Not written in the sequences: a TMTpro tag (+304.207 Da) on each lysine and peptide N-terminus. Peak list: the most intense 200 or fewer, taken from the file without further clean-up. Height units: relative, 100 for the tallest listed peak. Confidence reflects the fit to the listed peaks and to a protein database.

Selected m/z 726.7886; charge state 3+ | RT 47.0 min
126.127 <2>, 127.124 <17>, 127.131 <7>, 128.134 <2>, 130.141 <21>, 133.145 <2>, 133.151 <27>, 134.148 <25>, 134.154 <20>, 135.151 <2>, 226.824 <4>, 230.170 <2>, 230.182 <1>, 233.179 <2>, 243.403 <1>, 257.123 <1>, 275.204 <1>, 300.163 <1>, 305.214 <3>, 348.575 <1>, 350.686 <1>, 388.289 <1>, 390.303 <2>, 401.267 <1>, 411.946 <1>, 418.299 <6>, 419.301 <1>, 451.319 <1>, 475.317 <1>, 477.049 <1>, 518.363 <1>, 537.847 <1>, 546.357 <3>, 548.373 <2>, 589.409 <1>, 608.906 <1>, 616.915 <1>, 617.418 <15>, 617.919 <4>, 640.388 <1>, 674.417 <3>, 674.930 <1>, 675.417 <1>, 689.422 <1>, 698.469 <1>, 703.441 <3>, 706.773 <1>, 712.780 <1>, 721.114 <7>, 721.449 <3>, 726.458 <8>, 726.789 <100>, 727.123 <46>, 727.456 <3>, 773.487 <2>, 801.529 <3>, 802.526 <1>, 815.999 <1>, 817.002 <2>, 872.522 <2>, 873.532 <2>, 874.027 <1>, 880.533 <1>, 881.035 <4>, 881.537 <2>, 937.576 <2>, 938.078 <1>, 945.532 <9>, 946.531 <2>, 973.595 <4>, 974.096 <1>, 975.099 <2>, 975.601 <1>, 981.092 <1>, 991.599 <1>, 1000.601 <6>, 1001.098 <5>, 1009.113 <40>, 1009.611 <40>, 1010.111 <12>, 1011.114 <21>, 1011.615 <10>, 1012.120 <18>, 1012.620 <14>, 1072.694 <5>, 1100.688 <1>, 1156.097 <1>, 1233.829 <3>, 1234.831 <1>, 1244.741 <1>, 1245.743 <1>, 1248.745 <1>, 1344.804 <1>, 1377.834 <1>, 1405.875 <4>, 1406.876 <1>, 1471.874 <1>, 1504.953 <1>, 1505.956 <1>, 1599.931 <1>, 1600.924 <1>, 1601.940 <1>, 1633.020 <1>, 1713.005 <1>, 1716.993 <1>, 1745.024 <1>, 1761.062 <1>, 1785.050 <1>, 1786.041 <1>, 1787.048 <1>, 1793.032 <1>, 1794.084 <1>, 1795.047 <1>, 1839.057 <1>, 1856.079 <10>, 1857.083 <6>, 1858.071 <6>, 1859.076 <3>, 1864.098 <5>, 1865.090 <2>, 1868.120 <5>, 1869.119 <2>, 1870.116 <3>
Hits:
* LQQVGDKPRPK, probability 0.99
Elemental formula: C79[13C]21H171N21[15N]6O25 | Precursor error: -1.2 ppm | Share of listed intensity explained: 58% | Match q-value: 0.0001 | Neutral mass: 2177.344 Da
Assigned peaks:
126.127  reporter
127.124  reporter
127.131  reporter
128.134  reporter
130.141  reporter
133.145  reporter
133.151  reporter
134.148  reporter
134.154  reporter
135.151  reporter
305.214  tag ion
390.303  a1
401.267  y4++
418.299  b1
419.301  b1 iso1
451.319  y1
518.363  a2
546.357  b2
548.373  y2
608.906  y5-NH3++
617.418  y5++
617.919  y5++ iso1
674.417  b3
674.930  y6++
675.417  b3 iso1
689.422  b7++
703.441  y7++
721.114  prec-NH3+++
721.449  prec-NH3+++ iso1
726.789  prec+++
727.123  prec+++ iso1
727.456  prec+++ iso2
773.487  b4
801.529  y4
802.526  y4 iso1
815.999  b9++
817.002  y9++
872.522  y10-NH3++
881.035  y10++
881.537  y10++ iso1
945.532  b6
946.531  b6 iso1
1233.829  y5
1234.831  y5 iso1
1377.834  b7
1405.875  y7
1406.876  y7 iso1
1504.953  y8
1505.956  y8 iso1
1761.062  y10

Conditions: Protease for the digest: trypsin. The spectra were recorded on Orbitrap Fusion Lumos.